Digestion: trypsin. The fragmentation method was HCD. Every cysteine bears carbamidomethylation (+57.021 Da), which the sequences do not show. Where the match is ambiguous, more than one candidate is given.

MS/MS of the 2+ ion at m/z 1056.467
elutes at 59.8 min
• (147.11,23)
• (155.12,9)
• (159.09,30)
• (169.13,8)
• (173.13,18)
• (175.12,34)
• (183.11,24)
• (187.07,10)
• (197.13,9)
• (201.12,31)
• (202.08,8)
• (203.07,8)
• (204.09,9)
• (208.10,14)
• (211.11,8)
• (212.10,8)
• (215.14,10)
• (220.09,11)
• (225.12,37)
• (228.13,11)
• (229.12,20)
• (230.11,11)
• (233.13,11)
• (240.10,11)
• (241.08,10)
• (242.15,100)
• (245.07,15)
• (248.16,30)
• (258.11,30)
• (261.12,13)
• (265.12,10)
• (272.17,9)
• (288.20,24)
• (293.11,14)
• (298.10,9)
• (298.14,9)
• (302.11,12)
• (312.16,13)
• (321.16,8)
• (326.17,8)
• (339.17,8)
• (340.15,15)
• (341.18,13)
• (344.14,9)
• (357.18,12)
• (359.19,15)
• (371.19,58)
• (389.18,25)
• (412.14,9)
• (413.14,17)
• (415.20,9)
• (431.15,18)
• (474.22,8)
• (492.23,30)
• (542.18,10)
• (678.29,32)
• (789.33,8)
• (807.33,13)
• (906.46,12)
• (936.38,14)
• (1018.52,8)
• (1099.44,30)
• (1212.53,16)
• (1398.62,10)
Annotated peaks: y1 = 147.11, y2 = 248.16, y4 = 492.23, y6 = 678.29, y7 = 807.33, y8 = 936.38, y9 = 1099.44, y10 = 1212.53, y11 = 1398.62, b2 = 242.15, b3 = 371.19, y3-H2O = 359.19, y4-H2O = 474.22, y7-H2O = 789.33, b2-NH3 = 225.12, int. EG = 187.07, int. EV-CO = 201.12, int. EV-H2O = 211.11, int. EV = 229.12, int. QE-CO = 230.11, int. QE-H2O = 240.10, int. ED = 245.07, int. QE = 258.11, int. YE-CO = 265.12, int. YE = 293.11, int. DW = 302.11, int. QEV-H2O = 339.17, int. VED = 344.14, int. QEV = 357.18, immonium W = 159.09
Peptide: LQEVEDWLYEEGEDETK
ID confidence: 0.99
Next best: nothing close
Modified residues: none
Molecular formula: C92H134N20O37
Backbone bonds with an ion: 11 of 16